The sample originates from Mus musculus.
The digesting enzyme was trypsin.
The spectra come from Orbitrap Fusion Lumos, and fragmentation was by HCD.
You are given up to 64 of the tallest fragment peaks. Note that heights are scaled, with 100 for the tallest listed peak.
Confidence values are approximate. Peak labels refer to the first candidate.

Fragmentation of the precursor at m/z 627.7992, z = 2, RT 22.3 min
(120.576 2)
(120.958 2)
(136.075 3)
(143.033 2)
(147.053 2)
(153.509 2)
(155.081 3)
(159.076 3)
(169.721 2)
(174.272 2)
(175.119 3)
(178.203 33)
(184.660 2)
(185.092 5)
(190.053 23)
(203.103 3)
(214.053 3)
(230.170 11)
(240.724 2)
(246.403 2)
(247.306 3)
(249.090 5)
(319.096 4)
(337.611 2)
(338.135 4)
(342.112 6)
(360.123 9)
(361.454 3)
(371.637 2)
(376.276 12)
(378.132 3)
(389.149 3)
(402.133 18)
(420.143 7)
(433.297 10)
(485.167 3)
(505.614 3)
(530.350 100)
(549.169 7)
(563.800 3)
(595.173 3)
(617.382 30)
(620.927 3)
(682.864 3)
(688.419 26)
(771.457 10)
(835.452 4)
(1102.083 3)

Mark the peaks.
  530.350 y(3)
  617.382 y(4)
  688.419 y(5)
  190.053 b(1)
  402.133 b(3)-H2O
  376.276 y(1)
  230.170 intact tag
  433.297 y(2)
  771.457 y(6)-CH4SO
  360.123 int ETM(ox)-H2O
  549.169 b(4)-H2O
  420.143 b(3)
  185.092 int SP
  249.090 int TM(ox)
  319.096 b(2)
  835.452 y(6)
  159.076 int AS
  155.081 int PG
  378.132 int ETM(ox)

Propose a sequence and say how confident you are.
(ac)-M(ox)ETM(ox)ASPGK(tmt) (99%)

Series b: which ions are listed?
b1, b2 and b3.

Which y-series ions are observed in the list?
y1, y2, y3, y4, y5 and y6.

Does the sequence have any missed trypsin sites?
Zero missed sites.